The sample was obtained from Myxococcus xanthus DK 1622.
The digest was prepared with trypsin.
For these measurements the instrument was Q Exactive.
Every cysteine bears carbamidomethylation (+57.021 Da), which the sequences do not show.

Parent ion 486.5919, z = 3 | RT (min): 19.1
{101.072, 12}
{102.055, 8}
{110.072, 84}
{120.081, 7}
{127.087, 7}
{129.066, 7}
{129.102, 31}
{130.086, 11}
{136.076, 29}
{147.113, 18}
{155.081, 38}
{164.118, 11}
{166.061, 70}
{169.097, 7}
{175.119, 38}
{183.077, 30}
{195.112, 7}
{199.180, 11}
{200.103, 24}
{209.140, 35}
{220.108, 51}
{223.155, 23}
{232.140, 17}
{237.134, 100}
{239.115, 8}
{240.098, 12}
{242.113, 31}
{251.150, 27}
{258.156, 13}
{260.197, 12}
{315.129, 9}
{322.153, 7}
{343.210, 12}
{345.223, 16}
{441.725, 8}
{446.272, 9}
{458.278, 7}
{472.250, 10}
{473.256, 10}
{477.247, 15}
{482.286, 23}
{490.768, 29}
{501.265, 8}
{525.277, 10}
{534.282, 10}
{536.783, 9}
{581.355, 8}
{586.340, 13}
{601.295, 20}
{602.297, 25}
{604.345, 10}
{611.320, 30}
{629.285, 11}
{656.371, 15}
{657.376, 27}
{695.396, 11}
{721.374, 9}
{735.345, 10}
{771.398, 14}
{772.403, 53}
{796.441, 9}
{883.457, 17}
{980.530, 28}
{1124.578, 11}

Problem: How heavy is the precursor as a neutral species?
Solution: First m/z − 1.00728, then × 3: 1456.754 Da.

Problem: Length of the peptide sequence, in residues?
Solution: Residue count: 14.

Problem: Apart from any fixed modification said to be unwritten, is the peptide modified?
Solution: No, there is none to report.

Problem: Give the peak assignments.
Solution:
- immonium H, 110.07
- y1, 175.12
- a2, 209.14
- y2, 232.14
- b2, 237.13
- internal PGS, 242.11
- y3, 345.22
- y4, 482.29
- y9²⁺, 490.77
- y10-H2O²⁺, 525.28
- y10²⁺, 534.28
- y5, 581.36
- y12²⁺, 611.32
- y6, 695.40
- y7, 796.44
- y9, 980.53
- y11, 1124.58

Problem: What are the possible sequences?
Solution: VHPGSPSTNVHLGR - 99%
Probably co-isolated: AQDALEAPR (2+, m/z 485.75): b2 200.10, b3 315.13, y3 343.21, y4 472.25, y6 656.37, y7 771.40